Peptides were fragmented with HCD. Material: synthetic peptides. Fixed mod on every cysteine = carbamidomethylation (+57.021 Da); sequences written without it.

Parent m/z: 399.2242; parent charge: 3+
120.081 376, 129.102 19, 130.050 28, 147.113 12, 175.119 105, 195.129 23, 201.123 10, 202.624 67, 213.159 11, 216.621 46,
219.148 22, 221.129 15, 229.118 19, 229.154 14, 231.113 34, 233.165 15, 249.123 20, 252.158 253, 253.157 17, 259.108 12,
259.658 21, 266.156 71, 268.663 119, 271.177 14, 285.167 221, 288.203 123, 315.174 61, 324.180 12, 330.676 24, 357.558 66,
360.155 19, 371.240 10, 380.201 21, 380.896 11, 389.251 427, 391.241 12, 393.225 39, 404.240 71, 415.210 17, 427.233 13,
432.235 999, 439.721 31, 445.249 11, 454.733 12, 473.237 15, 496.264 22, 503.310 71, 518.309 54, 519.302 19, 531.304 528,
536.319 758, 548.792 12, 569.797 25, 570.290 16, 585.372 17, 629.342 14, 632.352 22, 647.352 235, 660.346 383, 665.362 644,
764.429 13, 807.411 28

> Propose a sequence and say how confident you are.
RQFVEFTIR 99%

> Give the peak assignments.
175.119 [y1], 288.203 [y2], 389.251 [y3], 195.129 [y3^2], 536.319 [y4], 268.663 [y4^2], 665.362 [y5], 764.429 [y6], 285.167 [b2], 432.235 [b3], 216.621 [b3^2], 531.304 [b4], 266.156 [b4^2], 660.346 [b5], 330.676 [b5^2], 807.411 [b6], 454.733 [b7^2], 271.177 [y2-NH3], 371.240 [y3-H2O], 518.309 [y4-H2O], 259.658 [y4-H2O^2], 647.352 [y5-H2O], 324.180 [y5-H2O^2], 415.210 [b3-NH3], 404.240 [a3], 503.310 [a4], 632.352 [a5], 201.123 [int VE-CO], 221.129 [int FT-CO], 229.118 [int VE], 231.113 [int FT-H2O], 249.123 [int FT], 120.081 [imm F]

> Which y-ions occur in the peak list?
y1, y2, y3, y4, y5 and y6.

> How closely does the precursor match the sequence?
Compared with the calculated m/z (399.2243), the error amounts to -0.1 ppm.

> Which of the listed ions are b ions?
b2, b3, b4, b5, b6 and b7.

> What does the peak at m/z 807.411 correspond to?
mz=807.411; ion=b6; description=the first 6 residues (RQFVEF), charge 1+